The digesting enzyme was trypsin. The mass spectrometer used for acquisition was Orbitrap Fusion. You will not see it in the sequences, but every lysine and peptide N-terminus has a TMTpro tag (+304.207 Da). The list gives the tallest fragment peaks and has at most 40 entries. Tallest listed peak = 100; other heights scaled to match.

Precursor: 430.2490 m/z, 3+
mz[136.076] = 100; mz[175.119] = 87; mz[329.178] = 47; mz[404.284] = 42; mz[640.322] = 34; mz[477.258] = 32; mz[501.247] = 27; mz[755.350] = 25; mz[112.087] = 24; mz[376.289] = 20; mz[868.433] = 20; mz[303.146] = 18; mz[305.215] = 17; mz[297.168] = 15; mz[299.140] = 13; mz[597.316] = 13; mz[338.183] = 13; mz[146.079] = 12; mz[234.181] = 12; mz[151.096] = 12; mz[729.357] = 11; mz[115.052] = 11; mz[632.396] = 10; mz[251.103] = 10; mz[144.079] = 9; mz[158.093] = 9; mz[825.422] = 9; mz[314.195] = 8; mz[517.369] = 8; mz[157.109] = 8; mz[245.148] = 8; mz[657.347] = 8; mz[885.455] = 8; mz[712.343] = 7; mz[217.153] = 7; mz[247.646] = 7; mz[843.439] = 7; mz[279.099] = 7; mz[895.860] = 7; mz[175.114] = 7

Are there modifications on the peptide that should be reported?
The answer is no.

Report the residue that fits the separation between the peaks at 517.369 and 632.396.
gap=115.027; residue=aspartate (D); residue mass=115.027

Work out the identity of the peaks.
112.087  R-NH3 immonium
136.076  Y immonium
157.109  y1-H2O
158.093  y1-NH3
175.119  y1
247.646  y3²⁺
251.103  int. DY-CO
279.099  int. DY
305.215  whole tag
314.195  y2-NH3
329.178  y4²⁺
376.289  a1
404.284  b1
477.258  y3-NH3
517.369  b2
632.396  b3
640.322  y4-NH3
657.347  y4
755.350  y5-NH3
868.433  y6-NH3
885.455  y6

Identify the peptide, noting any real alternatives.
VLDYYRR
Estimated probability: 0.98

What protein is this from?
Vacuolar protein sorting-associated protein 33A (Vps33a, Q9D2N9), residues 426 to 432.

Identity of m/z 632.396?
m/z 632.396 represents b3, namely the first 3 residues (VLD), charge 1+.